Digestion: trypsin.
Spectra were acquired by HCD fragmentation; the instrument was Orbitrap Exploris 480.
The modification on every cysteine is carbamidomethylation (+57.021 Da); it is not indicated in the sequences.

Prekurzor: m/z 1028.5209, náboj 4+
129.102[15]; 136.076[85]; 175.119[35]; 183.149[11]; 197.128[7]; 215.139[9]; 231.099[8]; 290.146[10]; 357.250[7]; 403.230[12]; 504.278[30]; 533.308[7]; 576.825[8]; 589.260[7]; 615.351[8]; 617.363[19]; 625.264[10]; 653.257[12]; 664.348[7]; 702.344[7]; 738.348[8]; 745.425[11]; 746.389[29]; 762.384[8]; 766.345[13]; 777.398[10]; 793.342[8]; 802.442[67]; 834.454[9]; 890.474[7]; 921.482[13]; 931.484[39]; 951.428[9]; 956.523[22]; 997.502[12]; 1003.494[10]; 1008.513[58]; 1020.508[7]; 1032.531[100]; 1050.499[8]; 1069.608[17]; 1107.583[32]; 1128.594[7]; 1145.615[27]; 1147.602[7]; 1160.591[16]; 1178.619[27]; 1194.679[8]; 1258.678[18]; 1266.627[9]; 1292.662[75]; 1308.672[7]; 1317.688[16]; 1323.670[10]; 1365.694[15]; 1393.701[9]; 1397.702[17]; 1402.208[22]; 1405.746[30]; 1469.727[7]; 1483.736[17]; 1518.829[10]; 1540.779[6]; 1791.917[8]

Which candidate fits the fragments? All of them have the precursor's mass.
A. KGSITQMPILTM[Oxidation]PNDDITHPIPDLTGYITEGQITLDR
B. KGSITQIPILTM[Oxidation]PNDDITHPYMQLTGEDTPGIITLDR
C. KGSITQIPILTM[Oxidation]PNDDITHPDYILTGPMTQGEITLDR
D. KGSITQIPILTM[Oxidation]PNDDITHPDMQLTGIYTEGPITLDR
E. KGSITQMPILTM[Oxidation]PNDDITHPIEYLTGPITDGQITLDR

A, peptide KGSITQMPILTM[Oxidation]PNDDITHPIPDLTGYITEGQITLDR. b and y ions matched in the spectrum: 23 for A, 6 for B, 9 for C, 6 for D and 15 for E.

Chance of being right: 0.99
Annotated peaks: 175.119 = y1, 290.146 = y2, 403.230 = y3, 504.278 = y4, 617.363 = y5, 745.425 = y6, 802.442 = y7, 931.484 = y8, 1032.531 = y9, 1145.615 = y10, 1308.672 = y11, 1365.694 = y12, 1791.917 = y16, 1397.702 = y25^2, 615.351 = b6, 746.389 = b7, 956.523 = b9, 1069.608 = b10, 1317.688 = b12, 1160.591 = b21^2, 1266.627 = b23^2, 1402.208 = b26^2, 1483.736 = b27^2, 1128.594 = y10-NH3, 576.825 = b11-H2O^2, 1393.701 = b26-NH3^2, 197.128 = internal IT-H2O, 215.139 = internal IT, 231.099 = internal TE, 136.076 = imm(Y)